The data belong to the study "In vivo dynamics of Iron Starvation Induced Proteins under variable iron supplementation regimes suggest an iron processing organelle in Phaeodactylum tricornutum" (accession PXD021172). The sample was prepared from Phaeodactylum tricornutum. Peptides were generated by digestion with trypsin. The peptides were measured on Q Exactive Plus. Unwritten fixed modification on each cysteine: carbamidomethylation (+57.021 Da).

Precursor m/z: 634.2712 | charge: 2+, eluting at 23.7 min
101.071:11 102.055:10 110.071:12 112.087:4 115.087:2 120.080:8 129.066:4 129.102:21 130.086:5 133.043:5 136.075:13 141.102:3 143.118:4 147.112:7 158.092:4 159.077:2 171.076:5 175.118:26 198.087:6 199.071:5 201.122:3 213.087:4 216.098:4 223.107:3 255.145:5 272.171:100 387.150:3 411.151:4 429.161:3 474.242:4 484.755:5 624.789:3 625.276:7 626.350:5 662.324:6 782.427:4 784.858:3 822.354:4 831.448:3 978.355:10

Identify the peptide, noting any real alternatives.
* QSETCGAFDPR, 0.99

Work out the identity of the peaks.
y1 175.12, y2 272.17, y6 662.32, y7 822.35, b2 216.10, y1-NH3 158.09, y2-NH3 255.15, b2-H2O 198.09, b2-NH3 199.07, b4-NH3 429.16, b9-H2O 978.36, a1 101.07, int GA 129.07, int DP 213.09, imm(E) 102.06, imm(R-NH3) 112.09, imm(F) 120.08, imm(C(cam)) 133.04

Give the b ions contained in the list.
b2.

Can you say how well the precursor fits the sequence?
A theoretical m/z of 634.2722 puts the error at -1.6 ppm.

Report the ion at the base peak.
That peak, m/z 272.171, is y2: the last 2 residues (PR), charge 1+.